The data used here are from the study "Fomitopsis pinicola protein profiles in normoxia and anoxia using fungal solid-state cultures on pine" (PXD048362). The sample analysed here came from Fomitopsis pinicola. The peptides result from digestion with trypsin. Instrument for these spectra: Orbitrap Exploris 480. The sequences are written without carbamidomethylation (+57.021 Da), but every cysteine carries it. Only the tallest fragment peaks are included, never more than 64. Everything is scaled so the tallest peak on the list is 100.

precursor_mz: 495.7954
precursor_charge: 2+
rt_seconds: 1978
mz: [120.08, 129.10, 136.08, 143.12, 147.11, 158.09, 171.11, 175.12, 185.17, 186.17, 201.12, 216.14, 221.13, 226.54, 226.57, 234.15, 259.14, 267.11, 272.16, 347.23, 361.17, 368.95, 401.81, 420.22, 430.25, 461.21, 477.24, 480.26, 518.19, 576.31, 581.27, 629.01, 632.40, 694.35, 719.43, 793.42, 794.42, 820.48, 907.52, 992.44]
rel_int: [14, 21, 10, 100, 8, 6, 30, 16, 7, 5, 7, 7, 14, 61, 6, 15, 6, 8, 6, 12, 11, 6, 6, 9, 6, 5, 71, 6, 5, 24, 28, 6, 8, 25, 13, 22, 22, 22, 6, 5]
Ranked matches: {"GITSTAIISK": "confident"}
Formula: C43H79N11O15
Theoretical neutral mass: 989.5757 Da
Bond coverage: 6 of 9
Order taken from the database: G1-I2, T5-I7
Assigned peaks: 129.10: y1-H2O, 143.12: a2, 147.11: y1, 171.11: b2, 216.14: y2-H2O, 234.15: y2, 272.16: b3, 347.23: y3, 361.17: TSTA internal, 632.40: y6, 719.43: y7, 820.48: y8
Further peaks fit a co-eluting peptide: SQVHEIVLVGGSTR (3+, m/z 494.61): 175.12: y1, 420.22: y4, 477.24: y5, 581.27: b5, 793.42: b7